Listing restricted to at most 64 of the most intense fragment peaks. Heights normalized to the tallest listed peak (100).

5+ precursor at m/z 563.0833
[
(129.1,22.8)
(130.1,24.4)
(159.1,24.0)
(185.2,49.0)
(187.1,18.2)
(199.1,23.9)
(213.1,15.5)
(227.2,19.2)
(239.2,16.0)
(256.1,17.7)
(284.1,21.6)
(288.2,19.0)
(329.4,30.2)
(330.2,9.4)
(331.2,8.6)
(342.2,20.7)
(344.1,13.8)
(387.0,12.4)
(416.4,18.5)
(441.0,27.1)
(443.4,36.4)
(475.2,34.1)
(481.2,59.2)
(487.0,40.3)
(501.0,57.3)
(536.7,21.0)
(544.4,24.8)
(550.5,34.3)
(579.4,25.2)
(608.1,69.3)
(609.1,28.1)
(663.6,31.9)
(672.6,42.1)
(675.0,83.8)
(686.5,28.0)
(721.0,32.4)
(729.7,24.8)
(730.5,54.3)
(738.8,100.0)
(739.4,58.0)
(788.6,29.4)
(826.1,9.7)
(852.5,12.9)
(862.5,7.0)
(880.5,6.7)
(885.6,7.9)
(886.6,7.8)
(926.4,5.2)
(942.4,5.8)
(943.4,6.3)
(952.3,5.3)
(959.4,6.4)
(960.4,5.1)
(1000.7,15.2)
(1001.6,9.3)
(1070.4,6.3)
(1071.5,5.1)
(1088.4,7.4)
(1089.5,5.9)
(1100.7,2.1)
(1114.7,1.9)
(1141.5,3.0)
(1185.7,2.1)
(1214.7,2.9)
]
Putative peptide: WPPEDDVCKTEAPEDVDLDLKKLR 0.99
Modified residues: none; Chemical formula: C123H195N31O42S; Monoisotopic mass: 2810.3797 Da; Error: +0.2 ppm; Cleavages seen: 14 of 23; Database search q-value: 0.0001; From protein: LIM domain and actin-binding protein 1 (Lima1, Q9ERG0); Position in protein: 554-577; Protein's organism: Mus musculus
Interpreted peaks: {"y2+ +LR": 288.2, "y3+ +K": 416.4, "y4+ +K": 544.4, "y5++ +L": 329.4, "y6++ +D": 387.0, "y7+ +L": 885.6, "y7++": 443.4, "y8+ +D": 1000.7, "y8++": 501.0, "y9++ +V": 550.5, "y10+ +D": 1214.7, "y10++": 608.1, "y11++ +E": 672.6, "y12++ +P": 721.0, "y12+++": 481.2, "b2+ +WP": 284.1, "b8+": 942.4, "b9+ +K": 1070.4, "b12++ +TEA": 686.5, "y15-H2O++": 862.5, "y16-H2O++": 926.4, "a2+": 256.1, "W immonium": 159.1, "y8+ iso1": 1001.6, "b9+ iso1": 1071.5}

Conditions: Sample: Mus musculus. The proteins had been digested by trypsin. Recorded with HCD fragmentation (instrument: Orbitrap Fusion). Fragment m/z values are accurate only to about 0.5.